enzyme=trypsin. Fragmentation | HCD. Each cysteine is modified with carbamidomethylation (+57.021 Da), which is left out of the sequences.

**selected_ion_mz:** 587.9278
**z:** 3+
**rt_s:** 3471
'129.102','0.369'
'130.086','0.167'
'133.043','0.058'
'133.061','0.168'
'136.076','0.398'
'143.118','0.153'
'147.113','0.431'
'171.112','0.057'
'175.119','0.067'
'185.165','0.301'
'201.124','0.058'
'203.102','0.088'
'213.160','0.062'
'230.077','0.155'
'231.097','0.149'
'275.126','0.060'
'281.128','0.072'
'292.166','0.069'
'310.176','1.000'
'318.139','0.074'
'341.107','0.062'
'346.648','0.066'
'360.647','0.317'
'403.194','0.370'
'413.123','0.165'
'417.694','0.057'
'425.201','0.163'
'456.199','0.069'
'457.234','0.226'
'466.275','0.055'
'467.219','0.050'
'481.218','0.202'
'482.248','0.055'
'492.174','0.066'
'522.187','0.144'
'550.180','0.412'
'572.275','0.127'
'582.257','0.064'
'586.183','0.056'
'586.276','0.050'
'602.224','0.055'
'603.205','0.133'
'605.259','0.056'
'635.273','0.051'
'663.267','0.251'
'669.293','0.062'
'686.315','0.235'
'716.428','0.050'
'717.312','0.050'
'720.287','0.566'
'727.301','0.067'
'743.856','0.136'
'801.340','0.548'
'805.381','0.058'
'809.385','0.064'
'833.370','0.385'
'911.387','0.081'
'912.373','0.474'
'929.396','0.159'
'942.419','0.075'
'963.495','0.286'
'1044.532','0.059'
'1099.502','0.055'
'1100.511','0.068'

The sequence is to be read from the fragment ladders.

A neutral mass of 1760.762 Da follows from the precursor at m/z 587.9278 with charge 3+.

y series (read from the C-terminus; start 19.018, water plus a proton):
y1 147.113: +128.095 = K
y2 310.176: +163.063 = Y
y3 425.201: +115.025 = D
y4 572.275: +147.074 = F
y5 686.315: +114.040 = N
y6 801.340: +115.025 = tentatively D
y7 929.396: +128.056 = Q
y9 1099.502: +170.106 = tentatively A + V, or G + L/I, order unknown
Interval from the last y ion to the full peptide (MH+): 662.27 = a stretch that the mass alone does not identify

With a proton (1.007) as the starting point, the b ladder from the N-terminus reads:
b 413.123: +412.116 = a stretch that the mass alone does not identify
b 550.180: +137.057 = H
b 663.267: +113.087 = L/I
b 720.287: +57.020 = G
b 833.370: +113.083 = L/I

Putting the steps together: <gap 412.116>HLGLQ<gap 115.025>NFDYK. This is not a full sequence. Mass does not tell L from I, so L stands for either.

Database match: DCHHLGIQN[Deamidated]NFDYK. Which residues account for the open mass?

- DC[Carbamidomethyl]H: calculated 412.117, observed 412.116
- N[Deamidated]: calculated 115.027, observed 115.025
Calculated mass 1760.758 Da; observed 1760.762 Da.

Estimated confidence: fairly high
Explained peaks:
ion	m/z
y1-H2O	129.102
y1-NH3	130.086
immonium C(cam)	133.043
immonium Y	136.076
LG-CO internal	143.118
y1	147.113
LG internal	171.112
N[Deamidated]N internal	230.077
HH internal	275.126
y2-H2O	292.166
y2	310.176
b6^2	360.647
b3	413.123
y3	425.201
y7-H2O^2	456.199
b8^2	481.218
N[Deamidated]NFD internal	492.174
a4	522.187
b4	550.180
y4	572.275
p-NH3^3	582.257
a5	635.273
b5	663.267
b11^2	669.293
y5	686.315
b6	720.287
y12^2	743.856
y6	801.340
a7	805.381
b7	833.370
y7-H2O	911.387
y7-NH3	912.373
y7	929.396
y9	1099.502
y9 13C	1100.511